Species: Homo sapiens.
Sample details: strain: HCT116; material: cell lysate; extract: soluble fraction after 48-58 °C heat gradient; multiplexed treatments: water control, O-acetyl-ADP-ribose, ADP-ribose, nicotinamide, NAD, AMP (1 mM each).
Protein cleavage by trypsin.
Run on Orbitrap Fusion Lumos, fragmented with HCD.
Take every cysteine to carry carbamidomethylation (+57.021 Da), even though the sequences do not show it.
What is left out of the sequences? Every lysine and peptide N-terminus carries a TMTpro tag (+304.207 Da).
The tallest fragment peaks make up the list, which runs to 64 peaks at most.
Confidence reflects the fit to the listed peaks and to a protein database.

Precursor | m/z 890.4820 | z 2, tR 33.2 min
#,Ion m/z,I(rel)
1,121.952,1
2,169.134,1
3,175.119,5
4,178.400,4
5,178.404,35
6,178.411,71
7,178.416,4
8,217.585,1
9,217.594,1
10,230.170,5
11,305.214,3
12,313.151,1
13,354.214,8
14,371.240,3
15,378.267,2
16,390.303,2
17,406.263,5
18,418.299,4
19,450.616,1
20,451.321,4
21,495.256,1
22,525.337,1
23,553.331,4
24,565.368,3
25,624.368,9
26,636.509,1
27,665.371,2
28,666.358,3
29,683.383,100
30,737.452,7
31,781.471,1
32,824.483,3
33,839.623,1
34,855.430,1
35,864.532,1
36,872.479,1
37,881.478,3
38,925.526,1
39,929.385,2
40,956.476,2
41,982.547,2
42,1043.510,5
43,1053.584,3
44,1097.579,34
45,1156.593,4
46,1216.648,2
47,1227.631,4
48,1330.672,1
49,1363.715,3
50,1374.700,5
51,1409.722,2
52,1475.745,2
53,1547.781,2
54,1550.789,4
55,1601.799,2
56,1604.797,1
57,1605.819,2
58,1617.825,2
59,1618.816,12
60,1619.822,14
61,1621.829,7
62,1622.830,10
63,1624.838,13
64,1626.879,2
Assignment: TFALSTGDPSQPVR
How sure: very high, 99%
Mods: only the fixed ones
Elemental formula: C72[13C]7H127N19[15N]2O25
Calculated mass: 1778.9488 Da
Mass error: +0.4 ppm
Explained intensity: 49%
Cleavages seen: 10 of 13
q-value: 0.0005
Source protein: Inosine triphosphate pyrophosphatase (ITPA, Q9BY32)
Protein positions: 117-130
Protein's organism: Homo sapiens
Cleavage: one end was not made by the enzyme
Peak labels:
175.119 → y1 +R
371.240 → y3 +PV
683.383 → y6 +PSQ
855.430 → y8 +GD
956.476 → y9 +T
1043.510 → y10 +S
1156.593 → y11 +L
1227.631 → y12 +A
1374.700 → y13 +F
406.263 → b1 +T
553.331 → b2 +F
624.368 → b3 +A
737.452 → b4 +L
824.483 → b5 +S
925.526 → b6 +T
982.547 → b7 +G
1097.579 → b8 +D
1409.722 → b11 +PSQ
354.214 → y3-NH3
665.371 → y6-H2O
666.358 → y6-NH3
378.267 → a1
525.337 → a2
881.478 → p-H2O²⁺
313.151 → int. PSQ
305.214 → intact tag